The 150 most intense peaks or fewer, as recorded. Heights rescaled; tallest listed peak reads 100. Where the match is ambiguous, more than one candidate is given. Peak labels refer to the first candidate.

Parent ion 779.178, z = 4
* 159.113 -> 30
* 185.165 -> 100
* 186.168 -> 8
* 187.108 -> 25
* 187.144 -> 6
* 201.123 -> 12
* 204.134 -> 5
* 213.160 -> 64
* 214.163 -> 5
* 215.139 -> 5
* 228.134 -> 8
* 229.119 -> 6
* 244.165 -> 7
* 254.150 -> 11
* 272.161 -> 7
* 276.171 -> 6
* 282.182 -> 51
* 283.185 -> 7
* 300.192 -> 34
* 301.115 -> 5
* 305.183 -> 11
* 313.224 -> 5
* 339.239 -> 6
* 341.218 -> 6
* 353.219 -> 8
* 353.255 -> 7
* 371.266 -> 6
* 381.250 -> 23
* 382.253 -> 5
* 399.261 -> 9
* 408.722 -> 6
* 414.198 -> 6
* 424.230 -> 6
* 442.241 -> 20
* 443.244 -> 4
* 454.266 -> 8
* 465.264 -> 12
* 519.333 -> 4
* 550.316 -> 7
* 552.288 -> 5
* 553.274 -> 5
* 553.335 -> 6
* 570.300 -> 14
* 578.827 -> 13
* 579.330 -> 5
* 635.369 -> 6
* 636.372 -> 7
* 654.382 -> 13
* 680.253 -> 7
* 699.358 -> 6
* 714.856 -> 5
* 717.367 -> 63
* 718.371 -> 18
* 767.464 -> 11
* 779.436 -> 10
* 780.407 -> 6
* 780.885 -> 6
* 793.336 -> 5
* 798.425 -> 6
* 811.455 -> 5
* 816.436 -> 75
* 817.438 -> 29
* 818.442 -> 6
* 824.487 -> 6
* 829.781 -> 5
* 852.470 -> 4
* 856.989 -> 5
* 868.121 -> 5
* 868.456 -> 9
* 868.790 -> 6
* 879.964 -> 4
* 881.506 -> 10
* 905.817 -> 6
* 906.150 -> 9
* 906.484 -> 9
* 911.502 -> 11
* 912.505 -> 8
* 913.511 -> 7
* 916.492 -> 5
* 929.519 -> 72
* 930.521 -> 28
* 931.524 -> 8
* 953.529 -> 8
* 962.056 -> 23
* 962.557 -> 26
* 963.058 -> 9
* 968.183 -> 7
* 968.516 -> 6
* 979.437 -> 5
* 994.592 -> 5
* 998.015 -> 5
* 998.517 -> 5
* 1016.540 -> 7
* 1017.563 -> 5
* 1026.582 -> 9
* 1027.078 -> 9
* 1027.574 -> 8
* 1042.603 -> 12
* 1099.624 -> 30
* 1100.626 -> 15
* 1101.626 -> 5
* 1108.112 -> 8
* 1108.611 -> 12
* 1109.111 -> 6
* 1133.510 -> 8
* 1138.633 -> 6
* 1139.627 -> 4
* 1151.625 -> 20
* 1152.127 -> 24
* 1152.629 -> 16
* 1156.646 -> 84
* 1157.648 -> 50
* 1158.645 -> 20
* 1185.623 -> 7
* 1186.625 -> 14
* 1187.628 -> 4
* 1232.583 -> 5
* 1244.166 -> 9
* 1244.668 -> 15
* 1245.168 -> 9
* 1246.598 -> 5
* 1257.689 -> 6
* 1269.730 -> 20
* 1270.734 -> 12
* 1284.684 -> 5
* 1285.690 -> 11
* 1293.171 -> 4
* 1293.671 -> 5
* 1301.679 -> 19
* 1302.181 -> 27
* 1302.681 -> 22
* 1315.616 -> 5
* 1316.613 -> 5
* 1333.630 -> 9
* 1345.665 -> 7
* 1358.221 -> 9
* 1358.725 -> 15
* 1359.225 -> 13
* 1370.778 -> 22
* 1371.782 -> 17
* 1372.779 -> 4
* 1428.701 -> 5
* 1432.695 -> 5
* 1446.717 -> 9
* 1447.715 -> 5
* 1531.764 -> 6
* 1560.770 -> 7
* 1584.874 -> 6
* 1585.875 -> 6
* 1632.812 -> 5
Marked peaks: 185.165 a2, 186.168 a2 iso1, 187.108 y2-NH3, 187.144 int. TI-CO, 201.123 int. LS, 204.134 y2, 213.160 b2, 214.163 b2 iso1, 215.139 int. TI, 228.134 int. IGG, 229.119 int. ID, 254.150 int. TIG-H2O, 272.161 int. TIG, 282.182 b3-H2O, 283.185 b3-H2O iso1, 300.192 b3, 301.115 int. DGQ, 305.183 y3, 339.239 int. PLK, 341.218 int. IGGI, 371.266 a4, 381.250 b4-H2O, 382.253 b4-H2O iso1, 399.261 b4, 408.722 y7^2+, 414.198 int. IDGQ, 424.230 y4-H2O, 442.241 y4, 443.244 y4 iso1, 454.266 int. PLKD, 465.264 y8^2+, 550.316 y10^2+, 552.288 y5-H2O, 553.274 y5-NH3, 553.335 int. PLKDV, 570.300 y5, 578.827 y11^2+, 579.330 y11^2+ iso1, 635.369 y12^2+, 654.382 int. PLKDVT, 699.358 y6-H2O, 717.367 y6, 718.371 y6 iso1, 798.425 y7-H2O, 816.436 y7, 817.438 y7 iso1, 818.442 y7 iso2, 829.781 y23^3+, 856.989 y16^2+, 868.121 y24^3+, 868.456 y24^3+ iso1, 868.790 y24^3+ iso2, 905.817 y25^3+, 906.150 y25^3+ iso1, 906.484 y25^3+ iso2, 911.502 y8-H2O, 912.505 y8-H2O iso1, 913.511 y8-H2O iso2, 929.519 y8, 930.521 y8 iso1, 931.524 y8 iso2, 962.056 y18^2+, 962.557 y18^2+ iso1, 963.058 y18^2+ iso2, 1026.582 y19^2+, 1027.078 y19^2+ iso1, 1027.574 y19^2+ iso2, 1042.603 y9, 1099.624 y10, 1100.626 y10 iso1, 1101.626 y10 iso2, 1108.112 y20^2+, 1108.611 y20^2+ iso1, 1109.111 y20^2+ iso2, 1138.633 y11-H2O, 1139.627 y11-H2O iso1, 1151.625 y21^2+, 1152.127 y21^2+ iso1, 1152.629 y21^2+ iso2, 1156.646 y11, 1157.648 y11 iso1, 1158.645 y11 iso2, 1244.166 y23^2+, 1244.668 y23^2+ iso1, 1245.168 y23^2+ iso2, 1269.730 y12, 1270.734 y12 iso1, 1293.171 y24-NH3^2+, 1293.671 y24-NH3^2+ iso1, 1301.679 y24^2+, 1302.181 y24^2+ iso1, 1302.681 y24^2+ iso2, 1358.221 y25^2+, 1358.725 y25^2+ iso1, 1359.225 y25^2+ iso2, 1370.778 y13, 1371.782 y13 iso1, 1372.779 y13 iso2, 1584.874 y15, 1585.875 y15 iso1
First choice: VLSVIDGQSYEPLKDVTIGGIIVFQHTGK (prob. 99%)
Theoretical neutral mass: 3112.6809 Da
Backbone bonds with an ion: 23 of 28
Protein: 26S proteasome non-ATPase regulatory subunit 1 (Rpn2, Q9V3P6)
Location: 958-986
Measured neutral mass: 3112.683 Da
Order taken from the database: V1-L2, G7-Q8, P12-L13, D15-V16, G28-K29

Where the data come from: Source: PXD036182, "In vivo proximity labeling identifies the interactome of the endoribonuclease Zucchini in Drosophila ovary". Sample: Drosophila melanogaster. The sample: material: ovary; genotype: transgenic Zucchini-TurboID; treatment: bait: Zucchini-TurboID; extract: streptavidin-enriched biotinylated peptides. For digestion, trypsin was used. Instrument: Orbitrap Eclipse; fragmentation: HCD.